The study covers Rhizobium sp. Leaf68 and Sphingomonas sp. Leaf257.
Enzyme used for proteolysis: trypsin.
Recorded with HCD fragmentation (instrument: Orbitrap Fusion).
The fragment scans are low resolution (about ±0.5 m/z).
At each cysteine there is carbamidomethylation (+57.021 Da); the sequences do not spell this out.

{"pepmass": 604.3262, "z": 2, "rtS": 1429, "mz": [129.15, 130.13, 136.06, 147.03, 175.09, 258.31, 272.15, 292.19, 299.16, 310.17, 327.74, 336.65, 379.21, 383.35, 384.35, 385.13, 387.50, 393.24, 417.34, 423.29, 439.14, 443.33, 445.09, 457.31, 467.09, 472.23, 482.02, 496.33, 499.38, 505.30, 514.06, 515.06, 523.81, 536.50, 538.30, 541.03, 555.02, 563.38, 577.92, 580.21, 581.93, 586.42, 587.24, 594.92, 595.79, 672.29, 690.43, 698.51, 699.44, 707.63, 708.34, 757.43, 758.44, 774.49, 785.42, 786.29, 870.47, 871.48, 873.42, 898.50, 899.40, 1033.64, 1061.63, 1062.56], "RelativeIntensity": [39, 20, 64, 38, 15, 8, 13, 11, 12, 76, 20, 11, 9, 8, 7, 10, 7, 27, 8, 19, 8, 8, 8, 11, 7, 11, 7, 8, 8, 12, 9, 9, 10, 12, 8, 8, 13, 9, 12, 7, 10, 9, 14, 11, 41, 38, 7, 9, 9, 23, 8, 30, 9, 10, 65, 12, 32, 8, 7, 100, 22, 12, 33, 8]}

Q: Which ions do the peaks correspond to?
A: y1 (147.03) | y2 (310.17) | y3 (423.29) | y4 (536.50) | b2 (272.15) | b4 (457.31) | b6 (672.29) | b7 (785.42) | b7²⁺ (393.24) | b8 (898.50) | b9 (1061.63) | y2-H2O (292.19) | b4-H2O (439.14) | a1 (129.15) | immonium Y (136.06) | b7+i (786.29) | b8+i (899.40) | b9+i (1062.56)

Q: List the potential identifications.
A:
  RDGQSQLIYK | 99%